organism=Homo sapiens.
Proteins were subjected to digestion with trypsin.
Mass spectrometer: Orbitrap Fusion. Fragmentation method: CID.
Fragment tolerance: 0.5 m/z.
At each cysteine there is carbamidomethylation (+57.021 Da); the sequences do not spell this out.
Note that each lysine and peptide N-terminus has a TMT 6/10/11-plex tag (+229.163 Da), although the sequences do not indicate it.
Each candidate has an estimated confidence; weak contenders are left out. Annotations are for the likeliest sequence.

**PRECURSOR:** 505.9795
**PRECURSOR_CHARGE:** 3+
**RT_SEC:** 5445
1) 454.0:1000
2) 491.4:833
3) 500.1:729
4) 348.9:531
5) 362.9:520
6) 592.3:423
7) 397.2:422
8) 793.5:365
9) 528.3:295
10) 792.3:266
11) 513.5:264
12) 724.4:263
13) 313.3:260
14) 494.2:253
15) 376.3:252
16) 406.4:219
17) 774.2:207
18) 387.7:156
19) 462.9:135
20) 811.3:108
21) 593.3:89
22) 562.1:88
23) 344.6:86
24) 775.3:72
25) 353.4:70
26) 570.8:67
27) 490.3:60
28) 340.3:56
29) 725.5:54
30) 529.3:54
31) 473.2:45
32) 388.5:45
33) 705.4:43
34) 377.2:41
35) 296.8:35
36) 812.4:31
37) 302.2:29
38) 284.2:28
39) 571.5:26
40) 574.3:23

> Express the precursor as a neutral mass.
Mass (neutral) 1514.917 Da, computed as (m/z − 1.00728) × 3.

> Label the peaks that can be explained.
* 376.3 = y1+ +K
* 491.4 = y2+ +D
* 592.3 = y3+ +T
* 296.8 = y3++
* 705.4 = y4+ +L
* 353.4 = y4++
* 792.3 = y5+ +S
* 528.3 = b3+ +LAN
* 313.3 = b4++ +P
* 724.4 = b5+ +V
* 362.9 = b5++
* 811.3 = b6+ +S
* 406.4 = b6++
* 462.9 = b7++ +L
* 513.5 = b8++ +T
* 570.8 = b9++ +D
* 473.2 = y2-H2O+
* 574.3 = y3-H2O+
* 387.7 = y5-H2O++
* 454.0 = b7-H2O++
* 500.1 = prec-H2O+++
* 377.2 = y1+ isotope
* 529.3 = b3+ isotope
* 593.3 = y3+ isotope
* 725.5 = b5+ isotope
* 812.4 = b6+ isotope

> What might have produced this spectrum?
* LANPVSLTDK (confidence 0.90)

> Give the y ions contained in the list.
y1, y2, y3, y4 and y5.